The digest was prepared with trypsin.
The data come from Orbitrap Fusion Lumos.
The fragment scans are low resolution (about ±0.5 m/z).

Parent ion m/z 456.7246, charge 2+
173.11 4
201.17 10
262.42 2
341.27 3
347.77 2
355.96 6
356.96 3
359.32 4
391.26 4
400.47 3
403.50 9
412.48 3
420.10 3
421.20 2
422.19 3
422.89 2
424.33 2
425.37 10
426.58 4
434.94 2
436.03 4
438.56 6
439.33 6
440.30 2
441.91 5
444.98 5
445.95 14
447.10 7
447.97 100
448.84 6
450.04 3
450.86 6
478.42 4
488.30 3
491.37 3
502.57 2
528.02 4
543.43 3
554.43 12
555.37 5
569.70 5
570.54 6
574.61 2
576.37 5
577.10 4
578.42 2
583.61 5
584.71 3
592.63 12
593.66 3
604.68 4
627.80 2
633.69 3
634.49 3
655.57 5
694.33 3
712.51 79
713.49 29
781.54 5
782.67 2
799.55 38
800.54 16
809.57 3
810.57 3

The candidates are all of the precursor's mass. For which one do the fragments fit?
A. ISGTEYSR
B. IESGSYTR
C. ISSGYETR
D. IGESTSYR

A fits best. Match counts for b and y ions: 11 for A, 4 for B, 5 for C and 4 for D.

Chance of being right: 99%
Fragment ions:
- y2, 262.42
- y3, 425.37
- y4, 554.43
- y6, 712.51
- y7, 799.55
- b2, 201.17
- b4, 359.32
- b5, 488.30
- y7-H2O, 781.54
- b4-H2O, 341.27
- precursor-H2O++, 447.97
- y4 13C, 555.37
- y6 13C, 713.49
- y7-H2O 13C, 782.67
- y7 13C, 800.54